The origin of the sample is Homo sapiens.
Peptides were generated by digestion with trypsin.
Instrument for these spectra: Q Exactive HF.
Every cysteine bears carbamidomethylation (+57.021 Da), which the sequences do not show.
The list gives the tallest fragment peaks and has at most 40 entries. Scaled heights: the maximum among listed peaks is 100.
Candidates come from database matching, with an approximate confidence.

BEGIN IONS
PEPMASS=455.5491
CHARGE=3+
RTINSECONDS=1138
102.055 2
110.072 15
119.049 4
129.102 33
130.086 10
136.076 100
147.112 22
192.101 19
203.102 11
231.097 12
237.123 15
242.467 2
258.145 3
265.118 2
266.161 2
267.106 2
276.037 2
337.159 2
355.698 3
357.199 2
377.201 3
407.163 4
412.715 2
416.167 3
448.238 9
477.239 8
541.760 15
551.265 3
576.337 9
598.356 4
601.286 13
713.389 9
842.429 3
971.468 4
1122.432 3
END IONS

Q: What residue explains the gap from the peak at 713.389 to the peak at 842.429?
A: The spacing comes out at 129.040. That corresponds to glutamate (E), residue mass 129.043.

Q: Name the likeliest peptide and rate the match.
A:
1. YTEEEHKATEK | very strong

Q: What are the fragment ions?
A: 147.112 y1, 377.201 y3, 448.238 y4, 576.337 y5, 713.389 y6, 357.199 y6++, 842.429 y7, 971.468 y8, 601.286 y10++, 265.118 b2, 129.102 y1-H2O, 130.086 y1-NH3, 258.145 y2-H2O, 412.715 y7-H2O++, 477.239 y8-H2O++, 541.760 y9-H2O++, 237.123 a2, 203.102 internal TE-CO, 231.097 internal TE, 266.161 internal HK, 267.106 internal EH, 102.055 E immonium, 110.072 H immonium, 136.076 Y immonium

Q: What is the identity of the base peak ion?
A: The ion observed at m/z 136.076 is Y immonium. It represents the immonium ion of tyrosine.

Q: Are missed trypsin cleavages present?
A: Yes; the enzyme missed 1, after K7.

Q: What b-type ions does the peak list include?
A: b2.